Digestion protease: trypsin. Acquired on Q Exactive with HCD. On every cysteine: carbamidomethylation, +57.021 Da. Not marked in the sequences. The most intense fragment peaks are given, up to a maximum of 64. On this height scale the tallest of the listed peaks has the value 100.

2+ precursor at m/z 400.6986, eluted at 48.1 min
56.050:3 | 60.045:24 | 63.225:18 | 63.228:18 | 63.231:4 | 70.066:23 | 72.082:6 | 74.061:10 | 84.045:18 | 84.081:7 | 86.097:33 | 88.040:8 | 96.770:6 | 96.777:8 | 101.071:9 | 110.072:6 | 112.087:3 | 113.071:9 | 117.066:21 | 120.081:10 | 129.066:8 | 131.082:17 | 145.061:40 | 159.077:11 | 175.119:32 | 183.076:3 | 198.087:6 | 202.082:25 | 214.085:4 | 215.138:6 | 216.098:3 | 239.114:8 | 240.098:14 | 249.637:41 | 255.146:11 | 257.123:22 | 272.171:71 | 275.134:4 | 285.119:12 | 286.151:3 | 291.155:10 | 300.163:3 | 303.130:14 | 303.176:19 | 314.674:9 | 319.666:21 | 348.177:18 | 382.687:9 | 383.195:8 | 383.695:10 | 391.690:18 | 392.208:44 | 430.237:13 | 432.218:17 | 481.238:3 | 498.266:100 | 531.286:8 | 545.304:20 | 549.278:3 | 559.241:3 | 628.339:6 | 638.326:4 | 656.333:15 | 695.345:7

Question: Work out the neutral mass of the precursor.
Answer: The m/z less the proton mass (1.00728), all multiplied by 2, is 799.383 Da.

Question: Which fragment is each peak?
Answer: {"y1 +R": 175.119, "y2 +P": 272.171, "y4 +PE": 498.266, "y4²⁺": 249.637, "y5²⁺ +T": 300.163, "y6 +G": 656.333, "b2 +SG": 145.061, "b3 +G": 202.082, "b4 +T": 303.130, "y2-NH3": 255.146, "y4-NH3": 481.238, "y5-H2O²⁺": 291.155, "y6-H2O": 638.326, "y6-H2O²⁺": 319.666, "y7-H2O": 695.345, "y7-H2O²⁺": 348.177, "b4-H2O": 285.119, "a1": 60.045, "a2": 117.066, "a4": 275.134, "parent-H2O²⁺": 391.690, "int GT-CO": 131.082, "int GT": 159.077, "int GGT-H2O": 198.087, "int GGT": 216.098, "imm(P)": 70.066, "imm(T)": 74.061, "imm(E-H2O)": 84.045, "imm(R-NH3)": 112.087}

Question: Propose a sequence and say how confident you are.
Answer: SGGTPEPR 98%